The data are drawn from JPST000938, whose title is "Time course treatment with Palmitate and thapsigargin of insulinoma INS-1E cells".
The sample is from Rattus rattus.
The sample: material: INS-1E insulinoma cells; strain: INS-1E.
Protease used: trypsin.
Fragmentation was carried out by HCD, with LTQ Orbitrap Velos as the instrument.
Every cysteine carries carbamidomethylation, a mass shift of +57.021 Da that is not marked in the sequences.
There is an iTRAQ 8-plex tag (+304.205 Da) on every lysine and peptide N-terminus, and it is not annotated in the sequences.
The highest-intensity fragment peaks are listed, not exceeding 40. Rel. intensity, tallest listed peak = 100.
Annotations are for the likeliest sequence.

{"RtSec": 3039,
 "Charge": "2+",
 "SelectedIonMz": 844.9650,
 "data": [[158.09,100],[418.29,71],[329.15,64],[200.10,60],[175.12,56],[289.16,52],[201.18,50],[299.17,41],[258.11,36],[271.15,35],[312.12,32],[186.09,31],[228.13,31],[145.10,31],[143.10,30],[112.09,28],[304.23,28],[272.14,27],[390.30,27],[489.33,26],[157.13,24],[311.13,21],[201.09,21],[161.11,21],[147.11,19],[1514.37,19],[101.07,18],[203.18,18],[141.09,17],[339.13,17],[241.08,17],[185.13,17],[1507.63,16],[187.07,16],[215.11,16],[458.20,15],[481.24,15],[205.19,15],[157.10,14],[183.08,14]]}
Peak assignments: y1+ = 175.12, y3+ = 289.16, b1+ = 418.29, b2+ = 489.33, y1-NH3+ = 158.09, y2-NH3+ = 215.11, y3-H2O+ = 271.15, y3-NH3+ = 272.14, y5-NH3+ = 458.20, a1+ = 390.30, AVG internal = 228.13, AIN internal = 299.17, AQE-H2O internal = 311.13, AQE internal = 329.15, Q immonium = 101.07, R-NH3 immonium = 112.09
Assignment: LAQEAINAVGEGGR
Estimated confidence: 90%
PTMs: only the fixed ones
Precursor error: -0.3 ppm
Bonds covered: 4 of 13
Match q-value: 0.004
Measured neutral mass: 1687.915 Da